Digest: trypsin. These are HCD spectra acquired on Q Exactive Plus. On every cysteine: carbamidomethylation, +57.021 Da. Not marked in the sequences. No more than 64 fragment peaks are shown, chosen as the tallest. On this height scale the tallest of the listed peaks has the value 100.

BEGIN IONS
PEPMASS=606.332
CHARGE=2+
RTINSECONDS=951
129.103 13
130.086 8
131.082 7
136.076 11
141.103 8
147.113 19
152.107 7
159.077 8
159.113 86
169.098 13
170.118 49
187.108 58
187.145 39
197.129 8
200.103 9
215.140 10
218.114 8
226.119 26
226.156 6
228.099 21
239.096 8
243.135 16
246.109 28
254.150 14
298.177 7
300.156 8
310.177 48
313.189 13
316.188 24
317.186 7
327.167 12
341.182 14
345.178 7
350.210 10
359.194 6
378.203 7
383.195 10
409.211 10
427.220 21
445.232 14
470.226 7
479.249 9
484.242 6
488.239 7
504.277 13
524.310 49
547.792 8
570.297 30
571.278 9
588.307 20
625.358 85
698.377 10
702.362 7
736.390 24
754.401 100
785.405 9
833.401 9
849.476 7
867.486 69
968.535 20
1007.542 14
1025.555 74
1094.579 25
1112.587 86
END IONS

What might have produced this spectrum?
VSGTLETK[hydroxyisobutyryl]YK (prob. 0.90)

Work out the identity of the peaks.
y1 147.11; y2 310.18; y3 524.31; y4 625.36; y5 754.40; y6 867.49; y7 968.54; y8 1025.56; y9 1112.59; b2 187.11; b4 345.18; y1-18 129.10; y1-17 130.09; y5-18 736.39; y6-18 849.48; y8-18 1007.54; y8-18^2 504.28; y9-18 1094.58; y9-18^2 547.79; b2-18 169.10; b3-18 226.12; b4-18 327.17; a2 159.11; a4 317.19; internal GT-28 131.08; internal GT 159.08; internal TL-28 187.15; internal TL-18 197.13; internal TL 215.14; internal SGT-18 228.10; internal LE 243.14; internal SGT 246.11; internal TK[hydroxyisobutyryl]-18 298.18; internal TK[hydroxyisobutyryl] 316.19; internal K[hydroxyisobutyryl]Y-28 350.21; internal SGTL 359.19; internal K[hydroxyisobutyryl]Y 378.20; internal ETK[hydroxyisobutyryl]-18 427.22; internal ETK[hydroxyisobutyryl] 445.23; internal TK[hydroxyisobutyryl]Y 479.25; immonium Y 136.08